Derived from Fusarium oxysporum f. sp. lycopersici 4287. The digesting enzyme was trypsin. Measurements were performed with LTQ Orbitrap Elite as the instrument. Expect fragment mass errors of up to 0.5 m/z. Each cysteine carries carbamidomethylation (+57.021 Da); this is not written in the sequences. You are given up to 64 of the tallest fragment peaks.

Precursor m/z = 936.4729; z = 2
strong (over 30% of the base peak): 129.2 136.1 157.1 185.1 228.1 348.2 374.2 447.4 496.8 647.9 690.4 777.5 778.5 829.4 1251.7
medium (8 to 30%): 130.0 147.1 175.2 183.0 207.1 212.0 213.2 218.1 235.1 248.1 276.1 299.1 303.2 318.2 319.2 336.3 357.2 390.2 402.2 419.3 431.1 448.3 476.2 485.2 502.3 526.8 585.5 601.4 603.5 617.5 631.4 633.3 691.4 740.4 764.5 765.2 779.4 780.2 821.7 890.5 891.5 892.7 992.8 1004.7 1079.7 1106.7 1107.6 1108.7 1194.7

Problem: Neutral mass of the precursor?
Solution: Subtract 1.00728 from the m/z and multiply the result by 2: 1870.931 Da.

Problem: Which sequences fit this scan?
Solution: ALYATTGDSLDYVQGVAK
Estimated probability: 99%

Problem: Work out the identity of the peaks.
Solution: 136.1 -> immonium Y, 157.1 -> a2, 185.1 -> b2, 348.2 -> b3, 374.2 -> y4, 1251.7 -> y12, 496.8 -> y9 2+, 129.2 -> y1-H2O, 502.3 -> y5 or b5-H2O, 601.4 -> y6, 218.1 -> y2, 764.5 -> y7, 147.1 -> y1, 299.1 -> y3-H2O, 485.2 -> y5-NH3, 419.3 -> b4, 1079.7 -> y10, 1194.7 -> y11

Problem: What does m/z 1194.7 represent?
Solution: Ion y11 is the peak at m/z 1194.7: the last 11 residues (DSLDYVQGVAK), charge 1+.

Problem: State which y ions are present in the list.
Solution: y1, y2, y4, y6, y7, y9, y10, y11 and y12.

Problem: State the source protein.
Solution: Carboxypeptidase A4 (FOXG_13348, A0A0J9VV65), residues 354 to 371.

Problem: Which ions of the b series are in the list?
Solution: b2, b3 and b4.